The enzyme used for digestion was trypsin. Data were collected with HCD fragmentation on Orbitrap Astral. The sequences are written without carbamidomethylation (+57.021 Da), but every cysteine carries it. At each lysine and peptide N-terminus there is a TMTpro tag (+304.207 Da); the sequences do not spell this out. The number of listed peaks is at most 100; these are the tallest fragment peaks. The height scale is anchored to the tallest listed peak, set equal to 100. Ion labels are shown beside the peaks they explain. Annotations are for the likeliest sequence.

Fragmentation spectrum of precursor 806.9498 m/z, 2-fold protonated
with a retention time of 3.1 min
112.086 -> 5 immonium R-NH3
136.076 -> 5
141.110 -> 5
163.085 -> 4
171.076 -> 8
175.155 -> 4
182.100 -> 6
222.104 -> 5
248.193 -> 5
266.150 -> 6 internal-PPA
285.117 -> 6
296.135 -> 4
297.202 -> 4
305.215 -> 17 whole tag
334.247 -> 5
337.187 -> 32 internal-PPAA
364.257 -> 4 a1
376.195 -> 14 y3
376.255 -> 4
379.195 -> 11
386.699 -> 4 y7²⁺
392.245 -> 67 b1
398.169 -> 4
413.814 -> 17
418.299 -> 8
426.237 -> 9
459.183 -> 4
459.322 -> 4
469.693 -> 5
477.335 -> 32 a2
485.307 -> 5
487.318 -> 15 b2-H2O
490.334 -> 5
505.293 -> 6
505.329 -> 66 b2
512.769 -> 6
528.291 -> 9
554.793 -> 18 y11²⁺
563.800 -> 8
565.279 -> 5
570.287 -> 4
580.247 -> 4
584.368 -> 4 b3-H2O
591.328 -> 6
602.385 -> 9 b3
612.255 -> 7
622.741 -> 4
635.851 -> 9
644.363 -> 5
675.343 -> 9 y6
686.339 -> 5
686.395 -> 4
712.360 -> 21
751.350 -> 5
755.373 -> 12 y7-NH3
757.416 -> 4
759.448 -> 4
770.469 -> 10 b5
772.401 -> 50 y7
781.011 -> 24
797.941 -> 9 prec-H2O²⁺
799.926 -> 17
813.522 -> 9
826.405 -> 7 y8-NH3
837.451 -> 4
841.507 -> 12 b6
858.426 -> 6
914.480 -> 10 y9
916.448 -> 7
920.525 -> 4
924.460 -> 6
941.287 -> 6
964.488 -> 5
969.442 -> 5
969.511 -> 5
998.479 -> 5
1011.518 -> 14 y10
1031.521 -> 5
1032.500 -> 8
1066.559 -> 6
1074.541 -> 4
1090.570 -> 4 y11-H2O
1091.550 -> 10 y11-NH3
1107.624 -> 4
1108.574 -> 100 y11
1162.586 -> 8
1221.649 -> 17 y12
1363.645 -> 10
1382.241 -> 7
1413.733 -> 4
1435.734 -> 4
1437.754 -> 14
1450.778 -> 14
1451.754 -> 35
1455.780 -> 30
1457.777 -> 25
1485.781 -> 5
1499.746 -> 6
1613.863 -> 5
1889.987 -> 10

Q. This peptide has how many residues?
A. 13 amino acid residues.

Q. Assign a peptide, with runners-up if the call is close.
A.
- SLPPAAPPTTSNR, firm, 99%

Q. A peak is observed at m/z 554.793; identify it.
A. The ion y11²⁺ accounts for m/z 554.793: the last 11 residues (PPAAPPTTSNR), charge 2+.

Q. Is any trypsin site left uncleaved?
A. No site was missed.